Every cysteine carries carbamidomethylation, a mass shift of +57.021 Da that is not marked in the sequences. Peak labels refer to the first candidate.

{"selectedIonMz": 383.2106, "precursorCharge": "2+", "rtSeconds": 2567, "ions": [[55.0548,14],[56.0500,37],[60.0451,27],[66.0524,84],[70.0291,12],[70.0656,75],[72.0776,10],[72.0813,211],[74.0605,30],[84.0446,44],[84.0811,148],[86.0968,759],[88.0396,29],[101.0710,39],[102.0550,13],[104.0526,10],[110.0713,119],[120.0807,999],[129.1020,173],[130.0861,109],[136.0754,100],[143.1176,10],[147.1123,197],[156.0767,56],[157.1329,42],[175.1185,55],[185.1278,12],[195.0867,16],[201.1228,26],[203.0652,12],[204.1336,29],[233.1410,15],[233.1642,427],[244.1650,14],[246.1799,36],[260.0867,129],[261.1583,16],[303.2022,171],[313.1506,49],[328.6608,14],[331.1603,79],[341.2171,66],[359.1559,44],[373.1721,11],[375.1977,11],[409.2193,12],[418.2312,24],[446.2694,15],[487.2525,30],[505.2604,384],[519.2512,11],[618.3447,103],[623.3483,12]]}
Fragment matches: 60.0451 imm(S) | 72.0813 imm(V) | 84.0811 imm(K-NH3) | 86.0968 imm(L/I) | 88.0396 imm(D) | 120.0807 imm(F) | 129.1020 y1-H2O | 130.0861 y1-NH3 | 147.1123 y1 | 201.1228 int. IS | 203.0652 int. SD | 233.1642 a2 | 246.1799 y2 | 260.0867 int. SDG | 261.1583 b2 | 303.2022 y3 | 359.1559 int. SDGV | 373.1721 int. ISDG | 418.2312 y4 | 487.2525 y5-H2O | 505.2604 y5 | 618.3447 y6
Call: FISDGVK 99%
Chemical formula: C35H56N8O11; Error: -0.3 ppm; Share of listed intensity explained: 79%; Observed mass: 764.407 Da; Termini: one end was not made by the enzyme

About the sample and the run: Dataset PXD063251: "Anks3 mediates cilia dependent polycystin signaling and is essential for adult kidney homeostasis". Sample organism: Mus musculus. Sample conditions: strain: Pkd1 flox/flox; Pax8rtTA; TetOCre; material: primary kidney cell culture; extract: anti-Anks3 immunoprecipitate, 75 kDa gel band. Digestion of the proteins employed trypsin. Recorded on Q Exactive Plus.